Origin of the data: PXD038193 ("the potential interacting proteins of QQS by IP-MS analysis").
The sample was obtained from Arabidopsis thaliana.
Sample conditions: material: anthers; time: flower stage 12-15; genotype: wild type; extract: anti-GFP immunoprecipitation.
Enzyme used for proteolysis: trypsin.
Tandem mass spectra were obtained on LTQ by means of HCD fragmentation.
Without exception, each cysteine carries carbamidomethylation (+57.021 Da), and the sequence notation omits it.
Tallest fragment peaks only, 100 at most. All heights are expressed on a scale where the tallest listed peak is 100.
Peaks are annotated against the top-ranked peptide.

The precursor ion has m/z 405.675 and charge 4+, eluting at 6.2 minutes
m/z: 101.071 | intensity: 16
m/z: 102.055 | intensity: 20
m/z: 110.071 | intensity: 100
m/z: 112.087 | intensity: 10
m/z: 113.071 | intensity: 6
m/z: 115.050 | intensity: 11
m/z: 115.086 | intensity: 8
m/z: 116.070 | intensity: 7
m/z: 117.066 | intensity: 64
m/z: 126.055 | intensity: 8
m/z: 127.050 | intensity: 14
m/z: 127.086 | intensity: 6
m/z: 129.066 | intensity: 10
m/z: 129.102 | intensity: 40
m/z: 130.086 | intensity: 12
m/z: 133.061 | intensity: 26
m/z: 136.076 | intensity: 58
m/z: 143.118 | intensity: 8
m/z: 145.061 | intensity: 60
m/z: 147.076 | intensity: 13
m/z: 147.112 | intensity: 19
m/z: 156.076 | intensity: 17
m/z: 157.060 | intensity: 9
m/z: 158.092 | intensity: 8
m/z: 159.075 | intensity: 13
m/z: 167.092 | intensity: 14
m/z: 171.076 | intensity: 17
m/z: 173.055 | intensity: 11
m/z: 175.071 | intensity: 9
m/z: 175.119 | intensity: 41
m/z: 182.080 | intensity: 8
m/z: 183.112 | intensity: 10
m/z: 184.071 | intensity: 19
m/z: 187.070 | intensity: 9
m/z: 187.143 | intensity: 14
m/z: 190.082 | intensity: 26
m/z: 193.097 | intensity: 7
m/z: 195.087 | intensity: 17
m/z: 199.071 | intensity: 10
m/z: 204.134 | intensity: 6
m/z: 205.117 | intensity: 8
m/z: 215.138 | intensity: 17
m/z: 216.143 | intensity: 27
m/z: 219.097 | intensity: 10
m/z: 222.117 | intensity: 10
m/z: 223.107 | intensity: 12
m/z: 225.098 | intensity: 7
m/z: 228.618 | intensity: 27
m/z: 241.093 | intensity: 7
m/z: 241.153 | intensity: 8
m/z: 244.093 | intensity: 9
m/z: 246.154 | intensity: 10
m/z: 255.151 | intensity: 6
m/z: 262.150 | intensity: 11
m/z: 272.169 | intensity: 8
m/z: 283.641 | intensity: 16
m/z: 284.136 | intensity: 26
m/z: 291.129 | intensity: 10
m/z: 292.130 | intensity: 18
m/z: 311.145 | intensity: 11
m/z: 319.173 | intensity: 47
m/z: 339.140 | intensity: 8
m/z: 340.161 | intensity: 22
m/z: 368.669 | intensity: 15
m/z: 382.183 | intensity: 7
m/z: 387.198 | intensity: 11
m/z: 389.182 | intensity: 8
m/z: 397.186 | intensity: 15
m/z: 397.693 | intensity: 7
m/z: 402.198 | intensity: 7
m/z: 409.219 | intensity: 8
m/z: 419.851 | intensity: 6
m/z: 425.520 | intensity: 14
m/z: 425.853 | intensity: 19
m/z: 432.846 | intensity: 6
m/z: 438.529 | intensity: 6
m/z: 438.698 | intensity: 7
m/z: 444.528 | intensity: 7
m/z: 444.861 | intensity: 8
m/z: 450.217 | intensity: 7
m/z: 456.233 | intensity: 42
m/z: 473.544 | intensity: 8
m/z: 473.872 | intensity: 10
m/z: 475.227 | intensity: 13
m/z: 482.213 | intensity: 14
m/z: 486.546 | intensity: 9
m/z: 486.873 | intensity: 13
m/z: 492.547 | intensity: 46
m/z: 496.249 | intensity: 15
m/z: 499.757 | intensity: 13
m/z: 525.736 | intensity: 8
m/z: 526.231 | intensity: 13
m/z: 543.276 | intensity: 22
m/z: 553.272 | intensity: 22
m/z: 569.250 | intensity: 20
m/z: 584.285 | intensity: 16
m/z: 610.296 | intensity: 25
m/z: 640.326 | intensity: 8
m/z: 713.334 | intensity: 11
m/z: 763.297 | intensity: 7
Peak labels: {"y(1)+ +R": 175.119, "y(2)+ +S": 262.150, "y(3)+ +G": 319.173, "y(4)+ +H": 456.233, "y(4)++": 228.618, "y(5)+ +Q": 584.285, "y(6)+ +E": 713.334, "y(7)++ +Y": 438.698, "y(8)++ +S": 482.213, "y(9)++ +S": 525.736, "y(10)++ +S": 569.250, "y(11)+++ +H": 425.520, "y(12)+++ +G": 444.528, "y(13)+++ +S": 473.544, "y(14)+++ +G": 492.547, "b(2)+ +GS": 145.061, "y(1)-NH3+": 158.092, "y(5)-H2O++": 283.641, "y(5)-NH3++": 284.136, "b(2)-H2O+": 127.050, "b(3)-H2O+": 184.071, "a(2)+": 117.066, "internal-SS-CO": 147.076, "internal-SS-H2O": 157.060, "internal-GH-CO": 167.092, "internal-SS": 175.071, "internal-GH": 195.087, "internal-HS": 225.098, "internal-GSGH": 339.140, "Q immonium": 101.071, "E immonium": 102.055, "H immonium": 110.071, "R-NH3 immonium": 112.087, "Y immonium": 136.076, "y(11)+++ M+1": 425.853, "y(12)+++ M+1": 444.861}
Candidates, best first:
1. GSGSGHSSSYEQHGSR, very strong
Molecular formula: C63H94N24O27 | Bonds covered: 14 of 15 | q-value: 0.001 | Protein's organism: Homo sapiens | Neutral mass: 1618.671 Da